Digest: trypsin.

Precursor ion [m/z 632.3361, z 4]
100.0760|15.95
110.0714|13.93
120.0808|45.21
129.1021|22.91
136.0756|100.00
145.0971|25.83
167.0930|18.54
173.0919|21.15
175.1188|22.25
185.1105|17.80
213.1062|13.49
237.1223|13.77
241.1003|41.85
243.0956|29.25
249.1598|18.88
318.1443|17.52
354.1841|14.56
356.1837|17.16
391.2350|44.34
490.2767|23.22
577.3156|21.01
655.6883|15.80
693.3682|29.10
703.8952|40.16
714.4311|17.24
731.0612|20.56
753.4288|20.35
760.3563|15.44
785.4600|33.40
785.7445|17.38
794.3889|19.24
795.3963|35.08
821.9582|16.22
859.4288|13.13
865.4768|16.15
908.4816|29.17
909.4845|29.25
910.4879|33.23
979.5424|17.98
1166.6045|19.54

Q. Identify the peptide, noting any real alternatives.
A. ATYLNSFSHVGTGIVH(cam)AINNVVR [probable]

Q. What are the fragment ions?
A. 110.0714 is imm. H; 120.0808 is imm. F; 136.0756 is imm. Y; 145.0971 is a2; 173.0919 is b2; 175.1188 is y1; 318.1443 is b3-H2O; 490.2767 is y8(2+); 577.3156 is y16(3+); 693.3682 is y19(3+); 703.8952 is y13(2+); 714.4311 is y6; 731.0612 is y20(3+); 753.4288 is y14(2+); 785.4600 is y7; 821.9582 is y15(2+); 865.4768 is y16(2+); 979.5424 is y8

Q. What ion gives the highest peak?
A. m/z 136.0756 is due to imm. Y, that is, the immonium ion of tyrosine.